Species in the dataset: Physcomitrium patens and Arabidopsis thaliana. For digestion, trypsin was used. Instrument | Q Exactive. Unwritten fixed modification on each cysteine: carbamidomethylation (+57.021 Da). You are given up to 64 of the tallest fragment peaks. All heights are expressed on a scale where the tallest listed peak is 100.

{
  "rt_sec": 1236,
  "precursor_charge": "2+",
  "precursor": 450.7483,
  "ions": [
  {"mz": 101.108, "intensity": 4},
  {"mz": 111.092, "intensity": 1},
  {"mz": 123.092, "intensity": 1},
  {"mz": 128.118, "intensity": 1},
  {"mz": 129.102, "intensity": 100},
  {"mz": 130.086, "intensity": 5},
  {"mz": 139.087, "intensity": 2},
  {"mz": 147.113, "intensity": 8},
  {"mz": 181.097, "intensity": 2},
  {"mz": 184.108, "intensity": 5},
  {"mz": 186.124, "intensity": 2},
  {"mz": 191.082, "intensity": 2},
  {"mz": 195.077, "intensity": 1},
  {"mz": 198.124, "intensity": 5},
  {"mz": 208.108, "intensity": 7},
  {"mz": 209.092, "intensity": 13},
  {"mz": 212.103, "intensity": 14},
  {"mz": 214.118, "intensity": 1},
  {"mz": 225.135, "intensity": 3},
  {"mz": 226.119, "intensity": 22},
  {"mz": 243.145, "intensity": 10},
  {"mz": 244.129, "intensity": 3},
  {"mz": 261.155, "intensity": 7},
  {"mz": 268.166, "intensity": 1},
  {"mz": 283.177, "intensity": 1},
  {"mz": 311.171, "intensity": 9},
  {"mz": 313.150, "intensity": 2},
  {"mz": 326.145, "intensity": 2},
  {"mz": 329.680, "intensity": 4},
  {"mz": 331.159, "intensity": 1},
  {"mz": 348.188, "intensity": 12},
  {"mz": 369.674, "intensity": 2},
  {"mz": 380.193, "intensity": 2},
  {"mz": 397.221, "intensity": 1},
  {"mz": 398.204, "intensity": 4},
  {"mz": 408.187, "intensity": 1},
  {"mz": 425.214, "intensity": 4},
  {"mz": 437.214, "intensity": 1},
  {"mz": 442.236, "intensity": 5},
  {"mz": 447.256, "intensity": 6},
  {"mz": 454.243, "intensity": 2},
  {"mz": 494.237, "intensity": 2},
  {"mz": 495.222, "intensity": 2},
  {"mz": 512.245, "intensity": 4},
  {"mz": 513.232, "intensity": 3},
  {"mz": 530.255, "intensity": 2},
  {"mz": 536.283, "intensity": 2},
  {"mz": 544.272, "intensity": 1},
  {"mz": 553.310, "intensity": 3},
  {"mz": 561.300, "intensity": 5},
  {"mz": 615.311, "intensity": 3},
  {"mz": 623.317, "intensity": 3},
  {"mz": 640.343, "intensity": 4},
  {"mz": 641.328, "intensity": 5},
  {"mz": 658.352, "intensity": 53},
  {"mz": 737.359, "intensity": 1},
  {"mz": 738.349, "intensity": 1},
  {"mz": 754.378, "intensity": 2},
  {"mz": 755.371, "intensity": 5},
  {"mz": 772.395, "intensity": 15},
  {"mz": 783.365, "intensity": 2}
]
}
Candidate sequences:
  KNPNVSNK 99%
PTMs: none
Formula: C37H65N13O13
Calculated mass: 899.4825 Da
Bond coverage: 7 of 7
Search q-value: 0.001
Measured neutral mass: 899.482 Da
Fragment matches: 147.11 (y1), 261.16 (y2), 348.19 (y3), 447.26 (y4), 561.30 (y5), 658.35 (y6), 329.68 (y6(2+)), 772.40 (y7), 243.15 (b2), 454.24 (b4), 553.31 (b5), 640.34 (b6), 754.38 (b7), 129.10 (y1-H2O), 130.09 (y1-NH3), 244.13 (y2-NH3), 331.16 (y3-NH3), 544.27 (y5-NH3), 641.33 (y6-NH3), 755.37 (y7-NH3), 225.14 (b2-H2O), 226.12 (b2-NH3), 437.21 (b4-NH3), 536.28 (b5-NH3), 623.32 (b6-NH3), 737.36 (b7-NH3), 101.11 (a1), 442.24 (precursor-NH3(2+)), 184.11 (NP-CO internal), 186.12 (NV-CO internal), 212.10 (NP internal), 214.12 (NV internal), 311.17 (PNV internal), 326.15 (NPN internal), 398.20 (PNVS internal), 425.21 (NPNV internal), 512.25 (PNVSN internal)